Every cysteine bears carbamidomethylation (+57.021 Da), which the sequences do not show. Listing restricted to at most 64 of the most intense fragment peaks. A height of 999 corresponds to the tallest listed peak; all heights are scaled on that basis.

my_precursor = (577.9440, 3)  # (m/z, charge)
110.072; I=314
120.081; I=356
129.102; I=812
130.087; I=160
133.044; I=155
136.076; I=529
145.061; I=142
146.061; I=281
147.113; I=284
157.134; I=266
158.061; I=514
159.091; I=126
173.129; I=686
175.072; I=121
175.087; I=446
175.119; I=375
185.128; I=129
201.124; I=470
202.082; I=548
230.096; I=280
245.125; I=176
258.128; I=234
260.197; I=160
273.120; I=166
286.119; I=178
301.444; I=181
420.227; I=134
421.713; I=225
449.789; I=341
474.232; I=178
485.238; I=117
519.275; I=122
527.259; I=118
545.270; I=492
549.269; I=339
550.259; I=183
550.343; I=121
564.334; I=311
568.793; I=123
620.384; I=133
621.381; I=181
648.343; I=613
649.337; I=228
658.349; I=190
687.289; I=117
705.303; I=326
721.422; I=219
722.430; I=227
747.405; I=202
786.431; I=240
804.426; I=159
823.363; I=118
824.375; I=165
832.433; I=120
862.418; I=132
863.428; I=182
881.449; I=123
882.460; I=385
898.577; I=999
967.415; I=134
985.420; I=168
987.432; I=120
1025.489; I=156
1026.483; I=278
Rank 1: SSLEHESASGVVECLK
Confidence in the match: 99%
Modifications: only the fixed ones
Monoisotopic mass: 1730.8145 Da
Mass error: -2.5 ppm
Bonds covered: 8 of 15
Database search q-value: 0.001
Protein: Isocitrate dehydrogenase [NAD] subunit, mitochondrial (idh3g, F1QZA4)
Residues: 173-188
Organism: Danio rerio
Peptide ends: one end was not made by the enzyme
Residues whose order the peaks leave open: L3-S9
Assigned peaks: Imm-H (110.072), y1-H2O (129.102), y1-NH3 (130.087), Imm-C(cam) (133.044), y1 (147.113), b2 (175.072), y2 (260.197), y3 (420.227), y4 (549.269), y5 (648.343), y6 (747.405), y7 (804.426), b8-H2O (823.363), b10-H2O (967.415), b10 (985.420)

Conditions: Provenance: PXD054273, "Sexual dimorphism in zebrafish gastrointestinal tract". Source species: Danio rerio. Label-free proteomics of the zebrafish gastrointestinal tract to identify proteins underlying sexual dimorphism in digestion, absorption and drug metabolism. Experimental condition: material: gastrointestinal tract. Peptides were produced with trypsin as the protease. Peptides were fragmented with HCD and the spectra were recorded on Q Exactive HF.